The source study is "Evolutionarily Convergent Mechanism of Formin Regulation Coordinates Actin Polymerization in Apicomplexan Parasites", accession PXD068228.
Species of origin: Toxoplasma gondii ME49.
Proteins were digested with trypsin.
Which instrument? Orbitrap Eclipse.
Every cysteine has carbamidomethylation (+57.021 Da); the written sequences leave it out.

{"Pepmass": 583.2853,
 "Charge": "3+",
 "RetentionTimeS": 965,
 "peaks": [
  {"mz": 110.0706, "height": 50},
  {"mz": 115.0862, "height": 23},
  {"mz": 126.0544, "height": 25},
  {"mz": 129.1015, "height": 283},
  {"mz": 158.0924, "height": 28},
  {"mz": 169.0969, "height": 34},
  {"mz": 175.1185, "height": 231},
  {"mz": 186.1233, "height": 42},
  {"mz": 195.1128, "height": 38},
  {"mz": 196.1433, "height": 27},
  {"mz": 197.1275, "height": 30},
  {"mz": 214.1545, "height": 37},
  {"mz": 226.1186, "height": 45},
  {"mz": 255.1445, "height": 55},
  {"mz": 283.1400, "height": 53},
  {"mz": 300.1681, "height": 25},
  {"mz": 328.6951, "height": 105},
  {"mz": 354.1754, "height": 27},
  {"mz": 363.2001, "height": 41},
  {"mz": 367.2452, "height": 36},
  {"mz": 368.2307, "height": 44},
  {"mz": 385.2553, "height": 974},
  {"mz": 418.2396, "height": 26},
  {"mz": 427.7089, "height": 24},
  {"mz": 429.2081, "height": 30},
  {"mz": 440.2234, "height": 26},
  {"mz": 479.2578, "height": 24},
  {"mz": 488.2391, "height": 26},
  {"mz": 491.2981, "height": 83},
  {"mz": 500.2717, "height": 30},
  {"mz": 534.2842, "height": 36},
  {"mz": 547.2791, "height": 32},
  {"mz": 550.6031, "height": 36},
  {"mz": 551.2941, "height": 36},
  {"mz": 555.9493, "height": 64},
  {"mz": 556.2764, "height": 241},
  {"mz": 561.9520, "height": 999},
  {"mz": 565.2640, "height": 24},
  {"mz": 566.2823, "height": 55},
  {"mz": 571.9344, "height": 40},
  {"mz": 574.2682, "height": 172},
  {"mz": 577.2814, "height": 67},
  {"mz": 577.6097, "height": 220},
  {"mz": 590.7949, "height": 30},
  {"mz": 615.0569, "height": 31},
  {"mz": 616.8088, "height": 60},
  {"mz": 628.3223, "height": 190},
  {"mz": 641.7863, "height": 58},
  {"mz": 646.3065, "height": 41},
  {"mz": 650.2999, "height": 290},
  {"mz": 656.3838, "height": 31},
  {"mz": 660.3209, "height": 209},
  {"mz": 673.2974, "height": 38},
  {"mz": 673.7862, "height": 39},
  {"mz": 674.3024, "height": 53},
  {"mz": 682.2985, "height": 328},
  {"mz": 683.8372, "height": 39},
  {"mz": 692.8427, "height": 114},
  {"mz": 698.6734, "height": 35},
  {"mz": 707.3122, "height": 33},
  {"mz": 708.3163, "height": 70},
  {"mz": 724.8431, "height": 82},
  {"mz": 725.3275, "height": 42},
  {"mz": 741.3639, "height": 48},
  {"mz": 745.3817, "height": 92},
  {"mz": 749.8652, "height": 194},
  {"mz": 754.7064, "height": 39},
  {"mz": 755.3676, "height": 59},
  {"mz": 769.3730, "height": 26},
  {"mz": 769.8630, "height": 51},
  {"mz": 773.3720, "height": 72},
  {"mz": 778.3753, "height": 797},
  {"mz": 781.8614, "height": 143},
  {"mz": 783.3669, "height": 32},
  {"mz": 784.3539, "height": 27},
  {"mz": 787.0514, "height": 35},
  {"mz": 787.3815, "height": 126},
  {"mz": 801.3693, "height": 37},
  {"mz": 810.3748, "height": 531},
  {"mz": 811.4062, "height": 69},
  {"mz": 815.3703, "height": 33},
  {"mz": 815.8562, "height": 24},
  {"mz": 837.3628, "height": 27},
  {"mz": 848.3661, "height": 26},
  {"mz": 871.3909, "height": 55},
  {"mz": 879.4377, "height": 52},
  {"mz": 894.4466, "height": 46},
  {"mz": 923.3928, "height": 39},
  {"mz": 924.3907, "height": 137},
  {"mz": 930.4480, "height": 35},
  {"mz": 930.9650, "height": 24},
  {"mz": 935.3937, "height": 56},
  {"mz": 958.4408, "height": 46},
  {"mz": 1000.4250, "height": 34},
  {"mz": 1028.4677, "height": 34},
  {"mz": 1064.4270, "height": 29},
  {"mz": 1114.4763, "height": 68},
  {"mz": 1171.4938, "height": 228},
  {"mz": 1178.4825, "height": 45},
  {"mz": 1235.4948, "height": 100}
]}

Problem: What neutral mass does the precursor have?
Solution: Applying (m/z − 1.00728) × 3 yields 1746.834 Da.

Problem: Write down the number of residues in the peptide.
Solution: Its length is 16 residues.

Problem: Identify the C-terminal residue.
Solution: Residue: arginine (R).

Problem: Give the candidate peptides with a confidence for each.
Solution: KGNESTGVM(ox)GDRDPLR (confidence 99%)

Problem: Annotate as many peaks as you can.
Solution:
158.0924 → y1-NH3
169.0969 → b2-NH3
175.1185 → y1
186.1233 → b2
283.1400 → b3-NH3
300.1681 → b3
328.6951 → y5++
367.2452 → y3-H2O
368.2307 → y3-NH3
385.2553 → y3
429.2081 → b4
488.2391 → y8++
534.2842 → y10-CH4SO++
561.9520 → precursor-CH4SO+++
566.2823 → y10++
577.2814 → precursor-H2O+++
577.6097 → precursor-NH3+++
616.8088 → y11++
628.3223 → y12-CH4SO++
656.3838 → y5
660.3209 → y12++
673.2974 → b13-H2O++
673.7862 → b13-NH3++
682.2985 → b13++
692.8427 → y13-CH4SO++
724.8431 → y13++
745.3817 → a8
749.8652 → y14-CH4SO++
755.3676 → b8-H2O
773.3720 → b8
778.3753 → y15-CH4SO++
781.8614 → y14++
801.3693 → y15-H2O++
810.3748 → y15++
811.4062 → y7-NH3
958.4408 → y8-NH3
1028.4677 → b11-CH4SO

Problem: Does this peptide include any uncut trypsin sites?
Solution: The sequence shows 2: after K1 and R12.

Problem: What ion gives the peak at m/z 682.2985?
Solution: Ion b13++ is the peak at m/z 682.2985: the first 13 residues (KGNESTGVMGDRD), charge 2+.

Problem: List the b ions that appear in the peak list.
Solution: b2, b3, b4, b8 and b13.